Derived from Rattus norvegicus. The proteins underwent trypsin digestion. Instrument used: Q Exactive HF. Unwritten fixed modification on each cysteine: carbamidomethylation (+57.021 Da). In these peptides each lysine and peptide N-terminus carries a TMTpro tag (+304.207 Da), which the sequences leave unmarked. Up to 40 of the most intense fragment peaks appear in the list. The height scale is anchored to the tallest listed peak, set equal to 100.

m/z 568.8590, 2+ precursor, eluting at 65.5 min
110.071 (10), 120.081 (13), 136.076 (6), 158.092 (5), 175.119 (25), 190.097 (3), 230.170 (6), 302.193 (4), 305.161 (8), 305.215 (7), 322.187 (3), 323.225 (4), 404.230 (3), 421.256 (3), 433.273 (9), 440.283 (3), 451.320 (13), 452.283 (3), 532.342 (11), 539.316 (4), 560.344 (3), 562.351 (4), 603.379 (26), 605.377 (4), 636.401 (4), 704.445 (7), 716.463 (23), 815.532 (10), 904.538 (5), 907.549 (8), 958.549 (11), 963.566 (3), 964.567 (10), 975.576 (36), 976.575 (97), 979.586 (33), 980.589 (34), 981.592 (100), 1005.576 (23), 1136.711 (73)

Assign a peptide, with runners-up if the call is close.
QVAIVFR (prob. 99%)

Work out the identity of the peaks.
mz,ion
120.081,F immonium
158.092,y1-NH3
175.119,y1
305.161,y2-NH3
305.215,tag ion
322.187,y2
404.230,y3-NH3
421.256,y3
433.273,b1
532.342,b2
560.344,precursor-NH3 2+
603.379,b3
605.377,y5
704.445,y6
716.463,b4
815.532,b5
1136.711,precursor

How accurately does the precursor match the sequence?
-0.3 ppm, based on a calculated m/z of 568.8592.

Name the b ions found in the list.
b1, b2, b3, b4 and b5.